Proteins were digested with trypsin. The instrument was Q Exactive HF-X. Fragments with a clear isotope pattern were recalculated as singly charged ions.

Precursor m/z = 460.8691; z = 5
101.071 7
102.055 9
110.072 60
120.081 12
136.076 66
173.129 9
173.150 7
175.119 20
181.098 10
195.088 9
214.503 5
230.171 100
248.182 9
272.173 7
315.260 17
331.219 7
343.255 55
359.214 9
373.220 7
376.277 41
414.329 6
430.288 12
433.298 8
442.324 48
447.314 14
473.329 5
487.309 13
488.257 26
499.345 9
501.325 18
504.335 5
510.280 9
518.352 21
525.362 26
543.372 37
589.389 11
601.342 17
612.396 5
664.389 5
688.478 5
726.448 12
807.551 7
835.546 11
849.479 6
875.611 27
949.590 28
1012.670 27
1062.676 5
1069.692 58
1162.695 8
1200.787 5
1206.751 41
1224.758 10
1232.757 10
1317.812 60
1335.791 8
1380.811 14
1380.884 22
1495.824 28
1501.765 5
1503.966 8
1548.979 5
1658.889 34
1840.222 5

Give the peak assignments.
376.277 -> y1 +K[TMT6plex], 447.314 -> y2 +A, 518.352 -> y3 +A, 875.611 -> y4 +K[TMT6plex], 1012.670 -> y5 +H, 1069.692 -> y6 +G, 1206.751 -> y7 +H, 1335.791 -> y8 +E, 1495.824 -> y9 +C[Carbamidomethyl], 1658.889 -> y10 +Y, 343.255 -> b1 +[TMT6plex]-L, 442.324 -> b2 +V, 543.372 -> b3 +T, 430.288 -> y2-17, 501.325 -> y3-17, 525.362 -> b3-18, 315.260 -> a1, 414.329 -> a2, 195.088 -> internal HG, 102.055 -> imm E, 110.072 -> imm H, 136.076 -> imm Y, 230.171 -> tag ion

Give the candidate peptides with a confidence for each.
[TMT6plex]-LVTVYC[Carbamidomethyl]EHGHK[TMT6plex]AAK[TMT6plex] (almost certain)

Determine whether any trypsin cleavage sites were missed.
Yes, 1: after K11.

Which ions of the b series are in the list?
b1, b2 and b3.

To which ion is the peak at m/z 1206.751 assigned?
What appears at m/z 1206.751 is y7, namely the last 7 residues (HGHKAAK), charge 1+.